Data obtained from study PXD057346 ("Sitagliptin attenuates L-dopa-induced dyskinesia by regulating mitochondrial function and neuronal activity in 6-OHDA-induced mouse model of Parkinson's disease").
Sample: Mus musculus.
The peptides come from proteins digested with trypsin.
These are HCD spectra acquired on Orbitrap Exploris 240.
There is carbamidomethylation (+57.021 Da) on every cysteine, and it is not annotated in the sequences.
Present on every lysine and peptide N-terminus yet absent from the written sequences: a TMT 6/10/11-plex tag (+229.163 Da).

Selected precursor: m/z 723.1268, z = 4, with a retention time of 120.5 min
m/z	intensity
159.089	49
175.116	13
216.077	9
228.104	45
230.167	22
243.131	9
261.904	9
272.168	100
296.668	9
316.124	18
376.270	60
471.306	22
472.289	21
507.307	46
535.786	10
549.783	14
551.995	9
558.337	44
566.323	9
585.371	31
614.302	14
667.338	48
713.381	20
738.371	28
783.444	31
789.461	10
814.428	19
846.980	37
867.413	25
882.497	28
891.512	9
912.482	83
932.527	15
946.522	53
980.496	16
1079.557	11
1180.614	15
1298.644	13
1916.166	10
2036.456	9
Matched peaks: [(159.089, "W immonium"), (230.167, "tag ion"), (243.131, "internal LE"), (316.124, "internal EW"), (376.270, "y(1)"), (471.306, "b(2)"), (507.307, "y(2)"), (558.337, "b(3)"), (667.338, "y(3)"), (738.371, "y(4)"), (783.444, "b(5)"), (867.413, "y(5)"), (912.482, "b(6)"), (980.496, "y(6)"), (1079.557, "y(7)"), (1180.614, "y(8)"), (1298.644, "b(9)")]
Interpretation: IQSPQEWEAVQALTVLEACMK
Probability correct: 99%
PTMs: only the fixed ones
Precursor error: -13.9 ppm
Intensity explained: 52%
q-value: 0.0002
Observed mass: 2888.478 Da
Stretches of unproven order: I1-Q2, P4-Q5, W7-A9, V10-L13